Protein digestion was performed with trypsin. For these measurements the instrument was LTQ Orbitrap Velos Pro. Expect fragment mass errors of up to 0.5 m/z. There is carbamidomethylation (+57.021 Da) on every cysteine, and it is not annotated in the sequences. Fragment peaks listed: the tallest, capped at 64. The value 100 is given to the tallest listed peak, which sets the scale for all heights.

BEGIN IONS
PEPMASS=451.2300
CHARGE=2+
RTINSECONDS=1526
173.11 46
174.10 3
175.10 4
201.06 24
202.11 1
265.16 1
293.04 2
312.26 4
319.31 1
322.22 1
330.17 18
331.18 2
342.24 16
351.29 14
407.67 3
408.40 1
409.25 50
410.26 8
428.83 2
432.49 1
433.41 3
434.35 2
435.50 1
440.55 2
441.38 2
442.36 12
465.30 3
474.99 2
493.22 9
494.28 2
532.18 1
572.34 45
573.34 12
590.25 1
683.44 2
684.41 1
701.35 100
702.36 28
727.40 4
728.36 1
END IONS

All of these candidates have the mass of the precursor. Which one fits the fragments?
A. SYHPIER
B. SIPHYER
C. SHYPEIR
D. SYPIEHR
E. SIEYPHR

Chosen: E (SIEYPHR). Series b and y, matched ions: 3 for A, 7 for B, 3 for C, 6 for D and 12 for E.

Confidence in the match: almost certain, 99%
Peak identities:
175.10,y1
409.25,y3
572.34,y4
701.35,y5
351.29,y5++
407.67,y6++
201.06,b2
330.17,b3
493.22,b4
590.25,b5
727.40,b6
683.44,y5-H2O
342.24,y5-H2O++
173.11,a2
465.30,a4
442.36,precursor-H2O++
410.26,y3 M+1
494.28,b4 M+1
573.34,y4 M+1
702.36,y5 M+1
728.36,b6 M+1